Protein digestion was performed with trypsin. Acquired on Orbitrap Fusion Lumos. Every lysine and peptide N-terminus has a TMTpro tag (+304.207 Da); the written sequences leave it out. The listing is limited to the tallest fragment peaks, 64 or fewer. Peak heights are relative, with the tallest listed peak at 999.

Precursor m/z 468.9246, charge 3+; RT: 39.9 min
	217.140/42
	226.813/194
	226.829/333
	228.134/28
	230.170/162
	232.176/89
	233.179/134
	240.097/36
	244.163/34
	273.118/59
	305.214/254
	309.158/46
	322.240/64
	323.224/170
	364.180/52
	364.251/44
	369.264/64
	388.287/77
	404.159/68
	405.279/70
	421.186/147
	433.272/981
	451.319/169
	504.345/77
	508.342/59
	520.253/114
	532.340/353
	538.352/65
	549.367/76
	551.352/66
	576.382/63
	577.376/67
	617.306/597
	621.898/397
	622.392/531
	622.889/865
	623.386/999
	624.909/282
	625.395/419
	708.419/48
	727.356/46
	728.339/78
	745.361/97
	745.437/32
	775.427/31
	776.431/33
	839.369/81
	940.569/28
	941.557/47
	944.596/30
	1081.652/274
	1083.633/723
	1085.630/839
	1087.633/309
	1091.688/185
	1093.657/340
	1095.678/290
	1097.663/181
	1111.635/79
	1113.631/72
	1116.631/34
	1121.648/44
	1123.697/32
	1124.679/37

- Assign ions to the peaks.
  y2-NH3 273.118, intact tag 305.214, y5++ 309.158, y6-H2O++ 364.180, y3-NH3 404.159, a1 405.279, y3 421.186, b1 433.272, a2 504.345, y4 520.253, b2 532.340, y5 617.306, y6-H2O 727.356, y6-NH3 728.339, y6 745.361

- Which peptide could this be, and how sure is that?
  QVQQPVMDR (99%)

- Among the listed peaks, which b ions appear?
  b1 and b2.